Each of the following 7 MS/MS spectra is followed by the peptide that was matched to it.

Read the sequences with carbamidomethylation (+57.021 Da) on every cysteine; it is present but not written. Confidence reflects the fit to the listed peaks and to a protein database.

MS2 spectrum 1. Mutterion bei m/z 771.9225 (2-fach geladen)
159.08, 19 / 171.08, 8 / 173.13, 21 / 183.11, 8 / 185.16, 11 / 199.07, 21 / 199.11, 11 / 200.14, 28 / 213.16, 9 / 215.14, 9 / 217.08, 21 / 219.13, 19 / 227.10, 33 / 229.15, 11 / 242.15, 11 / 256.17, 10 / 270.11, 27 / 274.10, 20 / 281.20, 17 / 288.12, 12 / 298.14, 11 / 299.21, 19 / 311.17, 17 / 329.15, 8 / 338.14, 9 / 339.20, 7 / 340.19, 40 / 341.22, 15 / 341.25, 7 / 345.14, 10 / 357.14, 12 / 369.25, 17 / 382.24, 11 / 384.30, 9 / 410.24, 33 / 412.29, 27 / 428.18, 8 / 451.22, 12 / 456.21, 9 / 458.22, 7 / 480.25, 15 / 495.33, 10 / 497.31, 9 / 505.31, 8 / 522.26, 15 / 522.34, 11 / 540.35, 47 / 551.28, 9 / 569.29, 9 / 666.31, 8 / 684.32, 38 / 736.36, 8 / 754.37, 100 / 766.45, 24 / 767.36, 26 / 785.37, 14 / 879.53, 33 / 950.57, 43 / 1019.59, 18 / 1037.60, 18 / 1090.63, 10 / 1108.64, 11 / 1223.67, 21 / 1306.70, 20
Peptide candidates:
#1 AKVIQPELASADTVT, 0.99
Ion assignments:
183.11 → b2-NH3
200.14 → b2
219.13 → y2
270.11 → int(ADT-H2O)
274.10 → int(SAD)
281.20 → b3-H2O
288.12 → int(ADT)
299.21 → b3
339.20 → int(IQP)
340.19 → int(PEL)
341.22 → int(VIQ)
341.25 → int(KVI)
345.14 → int(ASAD)
384.30 → a4
412.29 → b4
522.34 → b5-H2O
540.35 → b5
569.29 → int(PELASA)
766.45 → b7
879.53 → b8
950.57 → b9
1019.59 → b10-H2O
1037.60 → b10
1090.63 → b11-H2O
1108.64 → b11
1223.67 → b12
1306.70 → b13-H2O

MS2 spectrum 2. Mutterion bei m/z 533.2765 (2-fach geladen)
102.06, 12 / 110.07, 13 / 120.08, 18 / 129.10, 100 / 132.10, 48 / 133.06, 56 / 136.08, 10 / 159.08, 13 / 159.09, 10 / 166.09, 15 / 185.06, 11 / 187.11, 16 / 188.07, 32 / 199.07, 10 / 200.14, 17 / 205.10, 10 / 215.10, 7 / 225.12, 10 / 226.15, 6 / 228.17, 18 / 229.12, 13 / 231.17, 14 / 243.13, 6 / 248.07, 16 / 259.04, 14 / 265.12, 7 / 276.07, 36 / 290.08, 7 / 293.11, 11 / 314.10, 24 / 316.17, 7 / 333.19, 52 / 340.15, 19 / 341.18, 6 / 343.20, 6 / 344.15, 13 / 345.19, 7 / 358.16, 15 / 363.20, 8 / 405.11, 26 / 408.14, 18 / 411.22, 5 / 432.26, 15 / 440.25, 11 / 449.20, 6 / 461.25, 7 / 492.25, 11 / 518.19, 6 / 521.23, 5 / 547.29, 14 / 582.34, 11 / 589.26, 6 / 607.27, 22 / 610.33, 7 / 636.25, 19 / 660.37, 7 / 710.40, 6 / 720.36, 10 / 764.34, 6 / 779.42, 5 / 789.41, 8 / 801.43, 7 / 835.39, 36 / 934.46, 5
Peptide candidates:
#1 AKYEDLDVL, 0.99
Ion assignments:
102.06 → imm(E)
132.10 → y1
136.08 → imm(Y)
200.14 → b2
231.17 → y2
345.19 → b3-H2O
363.20 → b3
492.25 → b4
589.26 → b5-H2O
607.27 → b5
720.36 → b6
835.39 → b7
934.46 → b8

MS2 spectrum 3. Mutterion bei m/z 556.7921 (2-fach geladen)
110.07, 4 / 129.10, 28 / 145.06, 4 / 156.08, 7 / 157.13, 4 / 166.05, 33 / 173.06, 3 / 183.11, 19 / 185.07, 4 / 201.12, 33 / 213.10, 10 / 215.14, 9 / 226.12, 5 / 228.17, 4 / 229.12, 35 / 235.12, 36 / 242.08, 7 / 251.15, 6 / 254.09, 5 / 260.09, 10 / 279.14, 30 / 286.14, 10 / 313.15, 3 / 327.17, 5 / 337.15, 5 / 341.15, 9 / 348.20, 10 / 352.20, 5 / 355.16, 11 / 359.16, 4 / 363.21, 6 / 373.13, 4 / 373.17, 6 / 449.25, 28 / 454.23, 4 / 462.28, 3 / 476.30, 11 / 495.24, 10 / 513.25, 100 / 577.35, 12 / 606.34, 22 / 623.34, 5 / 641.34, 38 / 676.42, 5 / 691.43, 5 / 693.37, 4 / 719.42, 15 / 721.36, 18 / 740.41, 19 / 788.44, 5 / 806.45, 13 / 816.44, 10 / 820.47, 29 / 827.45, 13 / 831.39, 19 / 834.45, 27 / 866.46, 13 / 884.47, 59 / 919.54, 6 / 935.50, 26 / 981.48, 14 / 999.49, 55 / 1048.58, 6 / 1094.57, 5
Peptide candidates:
#1 LDGSVKPHLM(ox), 0.99
Ion assignments:
110.07 → imm(H)
145.06 → int(GS)
166.05 → y1
173.06 → int(DG)
201.12 → a2
215.14 → y2-CH4SO
228.17 → int(VK)
229.12 → b2
235.12 → int(PH)
242.08 → int(DGS-H2O)
251.15 → int(HL)
260.09 → int(DGS)
279.14 → y2
286.14 → b3
348.20 → int(PHL)
352.20 → y3-CH4SO
355.16 → b4-H2O
359.16 → int(DGSV)
363.21 → int(KPH)
373.17 → b4
449.25 → y4-CH4SO
454.23 → b5-H2O
462.28 → int(VKPH)
476.30 → int(KPHL)
495.24 → y4-H2O
513.25 → y4
577.35 → y5-CH4SO
641.34 → y5
676.42 → y6-CH4SO
740.41 → y6
806.45 → a8
816.44 → b8-H2O
820.47 → y8-CH4SO
827.45 → y7
834.45 → b8
866.46 → y8-H2O
884.47 → y8
935.50 → y9-CH4SO
981.48 → y9-H2O
999.49 → y9

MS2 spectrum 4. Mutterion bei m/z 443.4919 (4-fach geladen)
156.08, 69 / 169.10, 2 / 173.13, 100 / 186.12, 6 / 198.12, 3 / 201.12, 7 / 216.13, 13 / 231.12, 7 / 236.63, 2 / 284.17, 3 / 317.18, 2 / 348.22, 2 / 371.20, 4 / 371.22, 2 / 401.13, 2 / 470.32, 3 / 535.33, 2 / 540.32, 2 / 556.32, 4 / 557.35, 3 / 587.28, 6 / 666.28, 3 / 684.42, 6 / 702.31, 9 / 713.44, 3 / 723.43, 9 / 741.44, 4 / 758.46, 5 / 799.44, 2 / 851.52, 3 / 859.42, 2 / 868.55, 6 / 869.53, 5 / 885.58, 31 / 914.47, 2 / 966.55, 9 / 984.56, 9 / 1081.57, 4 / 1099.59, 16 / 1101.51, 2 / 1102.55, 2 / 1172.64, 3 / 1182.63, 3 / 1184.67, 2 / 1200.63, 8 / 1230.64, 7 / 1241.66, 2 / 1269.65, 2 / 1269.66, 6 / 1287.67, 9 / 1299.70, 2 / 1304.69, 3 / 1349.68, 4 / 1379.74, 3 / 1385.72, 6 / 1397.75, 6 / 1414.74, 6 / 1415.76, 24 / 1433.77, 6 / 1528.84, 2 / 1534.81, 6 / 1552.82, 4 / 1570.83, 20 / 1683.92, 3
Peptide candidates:
#1 SIGKKRSPSKDDTSKH, 0.99
Ion assignments:
156.08 → y1
173.13 → a2
186.12 → int(GK)
198.12 → int(SK-H2O)
201.12 → b2
216.13 → int(SK)
236.63 → y4 2+
284.17 → y2
317.18 → int(TSK)
371.20 → y3
470.32 → int(GKKR)
535.33 → b10 2+
587.28 → y5
702.31 → y6
799.44 → b15-H2O 2+
1184.67 → b11
1299.70 → b12
1385.72 → y12
1552.82 → y14-H2O
1570.83 → y14
1683.92 → y15

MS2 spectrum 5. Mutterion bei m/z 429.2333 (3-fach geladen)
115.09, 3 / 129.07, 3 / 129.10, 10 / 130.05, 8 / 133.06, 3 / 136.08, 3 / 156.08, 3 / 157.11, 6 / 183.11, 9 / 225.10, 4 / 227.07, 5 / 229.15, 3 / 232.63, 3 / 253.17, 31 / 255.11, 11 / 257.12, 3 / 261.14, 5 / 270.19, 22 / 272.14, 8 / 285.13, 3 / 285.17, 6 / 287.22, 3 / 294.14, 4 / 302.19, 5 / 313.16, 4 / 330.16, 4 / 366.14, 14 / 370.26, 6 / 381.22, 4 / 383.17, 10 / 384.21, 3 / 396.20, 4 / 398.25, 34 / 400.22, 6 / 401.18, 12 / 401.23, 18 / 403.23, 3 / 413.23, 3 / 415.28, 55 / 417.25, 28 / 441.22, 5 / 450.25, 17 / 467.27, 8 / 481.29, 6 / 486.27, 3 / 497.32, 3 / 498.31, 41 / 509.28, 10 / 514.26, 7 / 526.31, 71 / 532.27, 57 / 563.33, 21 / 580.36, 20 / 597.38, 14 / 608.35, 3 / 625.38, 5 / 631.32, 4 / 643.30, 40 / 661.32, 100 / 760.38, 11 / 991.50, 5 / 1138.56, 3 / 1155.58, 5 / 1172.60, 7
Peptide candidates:
#1 LRQQVEDRLE, 0.99
Ion assignments:
130.05 → y1-H2O
253.17 → b2-NH3
257.12 → int(QQ)
261.14 → y2
270.19 → b2
272.14 → int(DR)
285.17 → int(RQ)
370.26 → a3
381.22 → b3-NH3
383.17 → int(EDR-H2O)
398.25 → b3
400.22 → y3-NH3
401.18 → int(EDR)
413.23 → int(RQQ)
417.25 → y3
498.31 → a4
509.28 → b4-NH3
514.26 → y4-H2O
526.31 → b4
532.27 → y4
597.38 → a5
608.35 → b5-NH3
625.38 → b5
643.30 → y5-H2O
661.32 → y5
760.38 → y6
1155.58 → y9-NH3
1172.60 → y9

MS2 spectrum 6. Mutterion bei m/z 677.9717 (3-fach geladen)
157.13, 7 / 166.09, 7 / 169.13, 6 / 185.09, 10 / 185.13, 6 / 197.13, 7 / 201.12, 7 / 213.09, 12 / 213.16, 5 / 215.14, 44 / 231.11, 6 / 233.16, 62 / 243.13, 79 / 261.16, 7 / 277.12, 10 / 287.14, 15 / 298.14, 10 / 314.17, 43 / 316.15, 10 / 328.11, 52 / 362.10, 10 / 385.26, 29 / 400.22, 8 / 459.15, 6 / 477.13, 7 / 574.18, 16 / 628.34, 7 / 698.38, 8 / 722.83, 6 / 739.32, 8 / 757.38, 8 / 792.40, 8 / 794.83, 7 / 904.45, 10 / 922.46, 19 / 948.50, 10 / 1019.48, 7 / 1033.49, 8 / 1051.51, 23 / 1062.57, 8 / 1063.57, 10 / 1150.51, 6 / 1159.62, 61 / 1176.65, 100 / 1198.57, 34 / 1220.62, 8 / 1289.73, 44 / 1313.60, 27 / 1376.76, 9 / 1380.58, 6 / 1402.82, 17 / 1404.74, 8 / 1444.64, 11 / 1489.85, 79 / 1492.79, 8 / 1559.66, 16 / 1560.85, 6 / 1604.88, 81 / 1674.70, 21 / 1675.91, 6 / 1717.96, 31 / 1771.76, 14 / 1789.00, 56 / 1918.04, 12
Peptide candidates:
#1 FIPDDMDFEEDRVKEF, 0.99
Ion assignments:
166.09 → y1
233.16 → a2
261.16 → b2
277.12 → y2-H2O
328.11 → int(PDD)
362.10 → int(DDM)
459.15 → int(PDDM)
477.13 → int(DDMD)
574.18 → int(PDDMD)
722.83 → y11 2+
904.45 → y7-H2O
922.46 → y7
1033.49 → y8-H2O
1051.51 → y8
1198.57 → y9
1313.60 → y10
1444.64 → y11
1559.66 → y12
1674.70 → y13
1771.76 → y14

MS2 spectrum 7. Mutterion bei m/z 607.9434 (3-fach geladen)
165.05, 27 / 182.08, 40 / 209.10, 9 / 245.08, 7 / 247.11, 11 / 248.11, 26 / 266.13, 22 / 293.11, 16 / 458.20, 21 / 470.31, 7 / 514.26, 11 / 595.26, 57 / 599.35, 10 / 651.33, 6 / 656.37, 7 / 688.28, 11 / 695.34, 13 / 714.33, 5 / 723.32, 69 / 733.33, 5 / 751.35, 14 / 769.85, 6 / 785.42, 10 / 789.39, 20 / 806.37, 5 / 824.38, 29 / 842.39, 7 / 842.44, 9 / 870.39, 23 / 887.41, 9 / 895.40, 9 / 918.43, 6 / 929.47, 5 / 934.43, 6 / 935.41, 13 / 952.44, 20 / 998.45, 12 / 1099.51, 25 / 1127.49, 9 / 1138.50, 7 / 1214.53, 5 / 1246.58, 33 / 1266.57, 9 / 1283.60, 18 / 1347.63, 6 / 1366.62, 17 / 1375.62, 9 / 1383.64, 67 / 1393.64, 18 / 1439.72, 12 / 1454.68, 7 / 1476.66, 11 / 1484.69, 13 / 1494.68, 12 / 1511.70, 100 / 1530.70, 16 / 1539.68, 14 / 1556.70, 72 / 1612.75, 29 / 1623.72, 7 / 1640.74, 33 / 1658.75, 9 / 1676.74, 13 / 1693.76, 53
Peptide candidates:
#1 GAHARDDFQERIDEY, 0.99
Ion assignments:
182.08 → y1
209.10 → int(AH)
245.08 → int(DE)
248.11 → b3-H2O
266.13 → b3
293.11 → y2-H2O
458.20 → int(ARDD)
514.26 → int(ERID)
695.34 → y5
723.32 → b7
769.85 → y12-H2O 2+
806.37 → y6-H2O
824.38 → y6
842.39 → a8
870.39 → b8
934.43 → y7-H2O
935.41 → y7-NH3
952.44 → y7
998.45 → b9
1099.51 → y8
1127.49 → b10
1214.53 → y9
1266.57 → b11-NH3
1283.60 → b11
1494.68 → b13-NH3
1511.70 → b13
1539.68 → y12-NH3
1556.70 → y12
1612.75 → a14
1623.72 → b14-NH3
1640.74 → b14
1676.74 → y13-NH3
1693.76 → y13

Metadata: The material is from Caenorhabditis elegans. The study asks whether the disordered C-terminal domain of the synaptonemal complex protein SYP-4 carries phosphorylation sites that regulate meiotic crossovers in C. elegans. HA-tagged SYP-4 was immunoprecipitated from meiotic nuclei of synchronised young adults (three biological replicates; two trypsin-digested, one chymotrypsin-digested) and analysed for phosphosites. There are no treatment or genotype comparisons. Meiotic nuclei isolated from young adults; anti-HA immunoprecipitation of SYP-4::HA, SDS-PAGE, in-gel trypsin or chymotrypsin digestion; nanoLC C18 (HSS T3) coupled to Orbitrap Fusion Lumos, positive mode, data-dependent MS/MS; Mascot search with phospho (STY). Protease: chymotrypsin.